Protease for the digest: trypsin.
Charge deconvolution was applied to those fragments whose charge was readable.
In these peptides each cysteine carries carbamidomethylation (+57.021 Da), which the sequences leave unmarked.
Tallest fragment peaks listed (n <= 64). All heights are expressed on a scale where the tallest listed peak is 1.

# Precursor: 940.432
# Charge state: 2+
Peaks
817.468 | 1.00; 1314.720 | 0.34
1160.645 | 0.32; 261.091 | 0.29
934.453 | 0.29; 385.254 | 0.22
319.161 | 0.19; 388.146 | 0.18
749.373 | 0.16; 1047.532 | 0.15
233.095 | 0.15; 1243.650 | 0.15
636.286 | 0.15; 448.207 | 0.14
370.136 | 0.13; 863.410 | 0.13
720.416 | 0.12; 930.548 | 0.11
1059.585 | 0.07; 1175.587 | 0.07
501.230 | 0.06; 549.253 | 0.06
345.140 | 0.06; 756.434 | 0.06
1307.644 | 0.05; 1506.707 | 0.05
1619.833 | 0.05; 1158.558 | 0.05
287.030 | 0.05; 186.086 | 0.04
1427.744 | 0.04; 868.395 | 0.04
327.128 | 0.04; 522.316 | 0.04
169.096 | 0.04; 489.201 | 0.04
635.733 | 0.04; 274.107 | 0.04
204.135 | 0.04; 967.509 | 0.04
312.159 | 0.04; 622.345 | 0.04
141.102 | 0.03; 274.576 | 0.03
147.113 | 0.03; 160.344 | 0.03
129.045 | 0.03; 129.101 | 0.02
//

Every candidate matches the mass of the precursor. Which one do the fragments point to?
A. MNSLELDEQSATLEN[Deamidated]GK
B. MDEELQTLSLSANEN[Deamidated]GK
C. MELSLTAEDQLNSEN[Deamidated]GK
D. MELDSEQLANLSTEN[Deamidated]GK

Best fit: D

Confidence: 98%
What each peak is: [(129.10, "y1-H2O"), (147.11, "y1"), (204.14, "y2"), (233.10, "a2"), (261.09, "b2"), (319.16, "y3"), (327.13, "internal SEQ-H2O"), (345.14, "internal SEQ"), (448.21, "y4"), (489.20, "b4"), (549.25, "y5"), (636.29, "y6"), (749.37, "y7"), (863.41, "y8"), (934.45, "y9"), (1047.53, "y10"), (1158.56, "y11-NH3"), (1175.59, "y11"), (1506.71, "y14")]